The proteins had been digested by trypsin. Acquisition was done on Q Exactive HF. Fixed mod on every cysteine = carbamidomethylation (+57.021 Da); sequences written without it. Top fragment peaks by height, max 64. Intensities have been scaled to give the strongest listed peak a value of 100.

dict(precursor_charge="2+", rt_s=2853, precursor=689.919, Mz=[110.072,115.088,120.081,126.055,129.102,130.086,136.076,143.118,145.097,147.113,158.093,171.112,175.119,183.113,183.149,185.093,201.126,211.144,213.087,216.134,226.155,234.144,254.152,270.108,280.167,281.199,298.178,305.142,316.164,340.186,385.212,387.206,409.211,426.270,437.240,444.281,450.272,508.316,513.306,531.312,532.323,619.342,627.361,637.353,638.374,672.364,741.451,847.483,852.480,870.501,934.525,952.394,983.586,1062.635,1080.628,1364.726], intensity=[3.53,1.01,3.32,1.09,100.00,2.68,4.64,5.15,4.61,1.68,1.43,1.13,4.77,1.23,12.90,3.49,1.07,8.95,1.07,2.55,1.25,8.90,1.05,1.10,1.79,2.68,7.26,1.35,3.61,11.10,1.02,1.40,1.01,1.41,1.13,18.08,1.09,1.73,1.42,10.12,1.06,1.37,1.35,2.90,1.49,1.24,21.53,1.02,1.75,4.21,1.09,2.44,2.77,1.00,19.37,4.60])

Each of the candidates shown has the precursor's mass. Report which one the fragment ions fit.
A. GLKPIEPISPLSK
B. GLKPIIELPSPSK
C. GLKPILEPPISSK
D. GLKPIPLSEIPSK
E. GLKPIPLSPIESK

A, GLKPIEPISPLSK.

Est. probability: 0.99
Peak labels:
y1-H2O	129.102
y1-NH3	130.086
a2	143.118
y1	147.113
b2	171.112
y2-H2O	216.134
y2	234.144
PIS-H2O internal	280.167
b3-H2O	281.199
PIS internal	298.178
PIE internal	340.186
y4-H2O	426.270
PIEP internal	437.240
y4	444.281
PISPL internal	508.316
y5-H2O	513.306
y5	531.312
y6-NH3	627.361
PIEPIS internal	637.353
b6	638.374
y7	741.451
y8-H2O	852.480
y8	870.501
y9	983.586
y10-H2O	1062.635
y10	1080.628